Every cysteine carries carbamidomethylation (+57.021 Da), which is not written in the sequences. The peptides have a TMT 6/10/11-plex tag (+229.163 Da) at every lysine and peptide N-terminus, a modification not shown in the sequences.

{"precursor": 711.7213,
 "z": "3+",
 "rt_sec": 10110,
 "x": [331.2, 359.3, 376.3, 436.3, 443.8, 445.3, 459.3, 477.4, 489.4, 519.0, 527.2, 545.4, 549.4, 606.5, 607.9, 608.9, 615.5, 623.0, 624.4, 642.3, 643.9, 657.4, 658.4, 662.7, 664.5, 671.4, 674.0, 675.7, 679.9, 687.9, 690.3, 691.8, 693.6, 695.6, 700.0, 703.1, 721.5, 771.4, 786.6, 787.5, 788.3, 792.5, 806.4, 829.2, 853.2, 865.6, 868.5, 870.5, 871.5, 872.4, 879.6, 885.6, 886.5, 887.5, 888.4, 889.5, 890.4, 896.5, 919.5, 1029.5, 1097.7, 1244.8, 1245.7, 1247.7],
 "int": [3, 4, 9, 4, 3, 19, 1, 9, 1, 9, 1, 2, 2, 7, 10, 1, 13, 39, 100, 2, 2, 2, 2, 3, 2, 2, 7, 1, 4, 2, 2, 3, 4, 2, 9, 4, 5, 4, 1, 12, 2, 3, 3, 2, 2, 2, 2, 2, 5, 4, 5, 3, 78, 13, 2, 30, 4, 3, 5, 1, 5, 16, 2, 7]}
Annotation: y1 +K (376.3), y2 +T (477.4), y3 +E (606.5), y4 +D (721.5), y5 +A (792.5), y6 +P (889.5), y6++ (445.3), y7++ +F (519.0), y9 +PN (1247.7), y9++ (624.4), y10++ +V (674.0), b3 +SLD (545.4), b5 +IQ(+0.98) (787.5), b6 +V (886.5), b8 +PN (1097.7), b8++ (549.4), b9 +F (1244.8), b9++ (623.0), b10++ +P (671.4), b14++ (879.6), y1-NH3 (359.3), y9-H2O++ (615.5), b5 isotope (788.3), b6 isotope (887.5), y6 isotope (890.4), b9 isotope (1245.7)
Top candidate: SLDIQ(+0.98)VPNFPADETK
ID confidence: 98%
Runners-up: none
PTMs: deamidation on Q5 | Elemental formula: C90[13C]8H155N19[15N]2O31 | Calculated mass: 2132.1407 Da | Error: +0.6 ppm | Matched intensity: 79% | Bonds covered: 10 of 14 | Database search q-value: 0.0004 | Taxon: Homo sapiens | Neutral mass: 2132.142 Da | Order not shown by the fragments: S1-D3, I4-Q5, P7-N8

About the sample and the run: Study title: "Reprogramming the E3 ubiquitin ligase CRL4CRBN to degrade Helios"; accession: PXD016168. Taxonomy: Homo sapiens. The sample: run type: fraction series; strain: Jurkat; material: cells; health: T-cell acute lymphoblastic leukemia cell line; time: 4 hours; tmt channels: vehicle (DMSO) x3, ALV1 1 µM, ALV2 1 µM; fraction: 22. The proteins were cleaved with trypsin. Fragment spectra were generated by CID and measured on Orbitrap Fusion Lumos. Fragment masses are of low resolution, good to about 0.5 m/z.